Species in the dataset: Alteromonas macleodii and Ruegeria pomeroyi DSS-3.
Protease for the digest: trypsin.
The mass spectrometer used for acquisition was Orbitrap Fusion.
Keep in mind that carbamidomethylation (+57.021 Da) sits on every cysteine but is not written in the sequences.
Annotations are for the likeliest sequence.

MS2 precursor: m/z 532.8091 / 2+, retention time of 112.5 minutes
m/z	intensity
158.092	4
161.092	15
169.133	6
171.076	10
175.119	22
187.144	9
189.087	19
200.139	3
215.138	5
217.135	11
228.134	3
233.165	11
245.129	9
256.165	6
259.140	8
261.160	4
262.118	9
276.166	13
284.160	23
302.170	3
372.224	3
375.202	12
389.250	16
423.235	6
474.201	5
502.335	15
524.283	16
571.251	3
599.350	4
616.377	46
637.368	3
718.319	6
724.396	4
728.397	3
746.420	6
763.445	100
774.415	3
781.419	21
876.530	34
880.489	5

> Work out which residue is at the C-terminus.
The residue is arginine (R).

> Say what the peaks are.
175.12 -> y1 | 276.17 -> y2 | 389.25 -> y3 | 502.34 -> y4 | 616.38 -> y5 | 763.45 -> y6 | 876.53 -> y7 | 189.09 -> b2 | 302.17 -> b3 | 158.09 -> y1-NH3 | 259.14 -> y2-NH3 | 372.22 -> y3-NH3 | 599.35 -> y5-NH3 | 746.42 -> y6-NH3 | 171.08 -> b2-H2O | 284.16 -> b3-H2O | 161.09 -> a2 | 187.14 -> TI-CO internal | 200.14 -> NL-CO internal | 215.14 -> TI internal | 228.13 -> NL internal | 233.17 -> IF-CO internal | 261.16 -> IF internal | 262.12 -> FN internal | 375.20 -> IFN internal

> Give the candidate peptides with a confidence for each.
STIFNLLTR, firm
Probably mixed in: IMNDPFVGSLTFTR/3 at m/z 533.27, with 245.13 -> b2 | 423.24 -> y3 | 474.20 -> b4 | 524.28 -> y4 | 571.25 -> b5 | 637.37 -> y5 | 718.32 -> b6 | 724.40 -> y6 | 781.42 -> y7 | 880.49 -> y8